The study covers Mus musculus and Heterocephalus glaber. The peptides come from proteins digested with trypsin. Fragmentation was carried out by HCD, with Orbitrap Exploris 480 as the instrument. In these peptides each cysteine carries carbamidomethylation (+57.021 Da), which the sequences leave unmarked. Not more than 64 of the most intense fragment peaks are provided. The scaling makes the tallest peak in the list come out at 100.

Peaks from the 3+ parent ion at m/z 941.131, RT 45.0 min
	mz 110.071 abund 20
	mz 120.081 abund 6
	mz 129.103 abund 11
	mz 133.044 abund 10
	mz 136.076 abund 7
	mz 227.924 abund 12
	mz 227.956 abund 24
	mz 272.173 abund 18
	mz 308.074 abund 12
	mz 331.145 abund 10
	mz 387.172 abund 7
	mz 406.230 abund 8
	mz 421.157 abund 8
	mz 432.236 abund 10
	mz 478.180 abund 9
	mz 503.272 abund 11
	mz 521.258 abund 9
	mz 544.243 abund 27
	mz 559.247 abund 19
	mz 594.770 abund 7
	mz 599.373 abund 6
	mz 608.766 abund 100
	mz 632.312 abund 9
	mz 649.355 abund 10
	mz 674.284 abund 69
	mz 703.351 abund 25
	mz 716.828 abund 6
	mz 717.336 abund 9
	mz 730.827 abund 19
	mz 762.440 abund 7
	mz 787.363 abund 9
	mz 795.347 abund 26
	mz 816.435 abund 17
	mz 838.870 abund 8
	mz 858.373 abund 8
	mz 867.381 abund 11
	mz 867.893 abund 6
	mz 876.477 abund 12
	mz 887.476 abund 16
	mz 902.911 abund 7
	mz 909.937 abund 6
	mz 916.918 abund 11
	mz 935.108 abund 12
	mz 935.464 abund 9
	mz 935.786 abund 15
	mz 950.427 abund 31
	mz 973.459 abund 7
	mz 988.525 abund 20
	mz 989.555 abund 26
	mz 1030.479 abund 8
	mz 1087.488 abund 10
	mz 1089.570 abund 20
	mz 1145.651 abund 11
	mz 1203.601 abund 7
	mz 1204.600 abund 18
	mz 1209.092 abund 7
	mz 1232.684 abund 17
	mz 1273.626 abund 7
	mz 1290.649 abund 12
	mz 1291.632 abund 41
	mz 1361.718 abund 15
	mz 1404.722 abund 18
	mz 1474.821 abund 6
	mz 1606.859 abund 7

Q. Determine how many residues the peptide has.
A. The peptide is 25 residues long.

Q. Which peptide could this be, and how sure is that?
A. TREGN(+0.98)DLYHEMIESGVINLKDATSK
Match probability: 0.95

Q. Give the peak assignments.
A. 608.766 b10 2+; 674.284 b6; 950.427 b8; 544.243 b9 2+; 795.347 b13 2+; 989.555 y9; 110.071 H immonium; 559.247 b5; 730.827 b12 2+; 1232.684 y12; 1361.718 y13; 876.477 y8; 935.108 parent-H2O 3+; 916.918 b16 2+; 867.381 b15 2+; 129.103 y1-H2O; 1145.651 y11; 1087.488 b9; 649.355 y6; 521.258 y5; 935.464 parent-NH3 3+; 787.363 b7; 838.870 b14 2+; 406.230 y4; 858.373 b15-H2O 2+; 1030.479 b18 2+; 1273.626 y23-H2O 2+; 973.459 b17 2+; 762.440 y7; 136.076 Y immonium; 1209.092 y22-H2O 2+; 1474.821 y14

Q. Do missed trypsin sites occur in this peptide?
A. 2 left uncut: after R2 and K20.

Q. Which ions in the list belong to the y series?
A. y4, y5, y6, y7, y8, y9, y11, y12, y13 and y14.